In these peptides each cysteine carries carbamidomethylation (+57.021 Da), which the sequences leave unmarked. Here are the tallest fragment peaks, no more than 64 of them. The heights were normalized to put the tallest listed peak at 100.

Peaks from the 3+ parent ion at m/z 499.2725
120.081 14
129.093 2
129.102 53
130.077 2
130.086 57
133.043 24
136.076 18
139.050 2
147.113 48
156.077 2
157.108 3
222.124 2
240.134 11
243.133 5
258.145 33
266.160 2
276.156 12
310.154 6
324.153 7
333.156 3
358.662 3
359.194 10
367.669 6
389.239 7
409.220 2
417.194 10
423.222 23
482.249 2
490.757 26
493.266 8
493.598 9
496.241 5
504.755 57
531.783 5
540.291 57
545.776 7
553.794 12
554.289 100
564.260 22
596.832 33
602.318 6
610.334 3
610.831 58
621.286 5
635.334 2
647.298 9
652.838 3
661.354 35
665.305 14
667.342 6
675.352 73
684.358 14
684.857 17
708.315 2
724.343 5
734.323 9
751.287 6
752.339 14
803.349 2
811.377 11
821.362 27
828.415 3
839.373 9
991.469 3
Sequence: RAFRGEQYVLEK
Est. probability: 99%
Other possibilities: none in contention
Mods: none
Chemical formula: C67H106N20O19
Mass error: +0.9 ppm
Intensity explained: 62%
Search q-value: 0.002
What each peak is:
120.081 14 immonium F
129.093 2 ?
129.102 53 y1-H2O
130.077 2 ?
130.086 57 y1-NH3
133.043 24 ?
136.076 18 immonium Y
139.050 2 ?
147.113 48 y1
156.077 2 ?
157.108 3 ?
222.124 2 ?
240.134 11 ?
243.133 5 internal-LE
258.145 33 y2-H2O
266.160 2 b4++
276.156 12 y2
310.154 6 ?
324.153 7 ?
333.156 3 ?
358.662 3 ?
359.194 10 b6++
367.669 6 ?
389.239 7 y3
409.220 2 ?
417.194 10 ?
423.222 23 b7++
482.249 2 ?
490.757 26 ?
493.266 8 prec-H2O+++
493.598 9 prec-NH3+++
496.241 5 b8-NH3++
504.755 57 b8++
531.783 5 ?
540.291 57 ?
545.776 7 b9-NH3++
553.794 12 ?
554.289 100 b9++
564.260 22 ?
596.832 33 ?
602.318 6 b10-NH3++
610.334 3 ?
610.831 58 b10++
621.286 5 ?
635.334 2 ?
647.298 9 ?
652.838 3 ?
661.354 35 y11-H2O++
665.305 14 ?
667.342 6 ?
675.352 73 b11++
684.358 14 ?
684.857 17 ?
708.315 2 ?
724.343 5 ?
734.323 9 ?
751.287 6 ?
752.339 14 ?
803.349 2 ?
811.377 11 ?
821.362 27 ?
828.415 3 b7-NH3
839.373 9 ?
991.469 3 b8-NH3

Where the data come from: The sample under study is from Bos taurus. Experimental condition: material: lens cortex (laser capture microdissected). Digestion: trypsin. For these measurements the instrument was Q Exactive Plus and fragmentation was done by HCD.